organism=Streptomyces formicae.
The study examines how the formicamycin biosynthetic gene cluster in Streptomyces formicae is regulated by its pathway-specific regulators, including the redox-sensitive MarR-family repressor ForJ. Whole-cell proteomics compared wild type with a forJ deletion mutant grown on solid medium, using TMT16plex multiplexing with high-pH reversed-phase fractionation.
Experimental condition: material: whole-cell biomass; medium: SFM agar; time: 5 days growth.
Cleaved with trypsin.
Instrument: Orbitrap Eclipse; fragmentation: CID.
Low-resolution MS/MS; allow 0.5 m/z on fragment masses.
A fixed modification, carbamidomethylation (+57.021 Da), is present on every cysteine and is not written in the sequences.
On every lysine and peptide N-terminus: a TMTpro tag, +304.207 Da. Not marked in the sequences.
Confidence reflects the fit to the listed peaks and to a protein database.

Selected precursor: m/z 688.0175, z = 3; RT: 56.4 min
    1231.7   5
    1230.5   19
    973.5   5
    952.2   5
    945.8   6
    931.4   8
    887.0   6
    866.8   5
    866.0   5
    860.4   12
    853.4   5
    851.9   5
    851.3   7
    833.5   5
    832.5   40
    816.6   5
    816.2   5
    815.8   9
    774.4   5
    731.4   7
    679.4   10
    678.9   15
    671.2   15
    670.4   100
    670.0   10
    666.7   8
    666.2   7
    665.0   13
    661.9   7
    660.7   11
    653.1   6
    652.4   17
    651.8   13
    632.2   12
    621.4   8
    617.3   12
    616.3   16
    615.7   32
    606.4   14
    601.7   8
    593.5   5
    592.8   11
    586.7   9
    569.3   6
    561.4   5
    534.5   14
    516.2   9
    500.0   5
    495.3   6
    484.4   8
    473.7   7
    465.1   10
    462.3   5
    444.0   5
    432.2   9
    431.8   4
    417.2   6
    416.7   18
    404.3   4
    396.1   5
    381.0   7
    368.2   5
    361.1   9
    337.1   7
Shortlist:
1) LSAGQAPDSAEVEAAADR [90%]
Molecular formula: C79[13C]7H141N23[15N]2O33 | Calculated monoisotopic mass: 2061.0299 Da | Explained intensity: 29% | Backbone bonds with an ion: 8 of 17 | Organism: Streptomyces formicae | Order not shown by the fragments: L1-A6, P7-S9, E13-A14, D17-R18
Annotated peaks: 361.1 [y3+] | 432.2 [y4+] | 632.2 [y6+] | 731.4 [y7+] | 860.4 [y8+] | 931.4 [y9+] | 1230.5 [y12+] | 615.7 [y12++] | 832.5 [b6+] | 416.7 [b6++] | 815.8 [b14++] | 887.0 [b16++] | 592.8 [b10-H2O++] | 833.5 [b6+ isotope] | 1231.7 [y12+ isotope]